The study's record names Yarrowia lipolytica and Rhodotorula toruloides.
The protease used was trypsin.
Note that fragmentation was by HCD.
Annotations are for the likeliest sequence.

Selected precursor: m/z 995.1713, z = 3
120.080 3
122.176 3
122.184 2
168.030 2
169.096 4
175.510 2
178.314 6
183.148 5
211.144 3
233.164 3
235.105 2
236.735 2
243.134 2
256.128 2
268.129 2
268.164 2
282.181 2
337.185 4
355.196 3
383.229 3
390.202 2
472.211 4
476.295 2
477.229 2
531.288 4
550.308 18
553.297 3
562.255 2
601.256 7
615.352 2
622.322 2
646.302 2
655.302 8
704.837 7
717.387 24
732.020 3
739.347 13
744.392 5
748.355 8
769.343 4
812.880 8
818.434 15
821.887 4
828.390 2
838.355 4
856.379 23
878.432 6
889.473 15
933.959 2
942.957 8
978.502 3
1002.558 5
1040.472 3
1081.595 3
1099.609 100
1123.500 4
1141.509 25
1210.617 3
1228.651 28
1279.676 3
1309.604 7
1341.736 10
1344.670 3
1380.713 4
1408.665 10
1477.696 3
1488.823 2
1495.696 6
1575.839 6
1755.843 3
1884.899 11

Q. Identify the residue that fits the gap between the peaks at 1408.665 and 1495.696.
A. The gap is 87.031, which matches serine (S), residue mass 87.032.

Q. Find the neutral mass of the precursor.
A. First m/z − 1.00728, then × 3: 2982.492 Da.

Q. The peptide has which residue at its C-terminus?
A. It is arginine (R).

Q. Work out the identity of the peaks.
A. {"y7+": 717.387, "y8+": 818.434, "y9+": 889.473, "y10+": 1002.558, "y11+": 1099.609, "y11++": 550.308, "y12+": 1228.651, "y13+": 1341.736, "y14+": 1488.823, "y15+": 1575.839, "b4+": 472.211, "b5+": 601.256, "b7+": 769.343, "b8+": 856.379, "b10+": 1040.472, "b11+": 1141.509, "b13+": 1309.604, "b13++": 655.302, "b14+": 1408.665, "b14++": 704.837, "b15+": 1495.696, "b15++": 748.355, "b16++": 821.887, "b17+": 1755.843, "b17++": 878.432, "b18+": 1884.899, "b18++": 942.957, "y11-H2O+": 1081.595, "b11-H2O+": 1123.500, "b11-H2O++": 562.255, "b13-H2O++": 646.302, "b15-H2O+": 1477.696, "b15-H2O++": 739.347, "b16-H2O++": 812.880, "PA internal": 169.096, "PL-CO internal": 183.148, "PL internal": 211.144, "SF internal": 235.105, "LE internal": 243.134, "PAS internal": 256.128, "PAV internal": 268.164, "PLA internal": 282.181, "PAVS internal": 355.196, "PLAT internal": 383.229, "FLE internal": 390.202, "PSTPAV internal": 553.297, "PAVSFL internal": 615.352, "imm F": 120.080}

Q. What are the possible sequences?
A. READEPASPSTPAVSFLEPLATPSSTGLR
Confidence: 0.99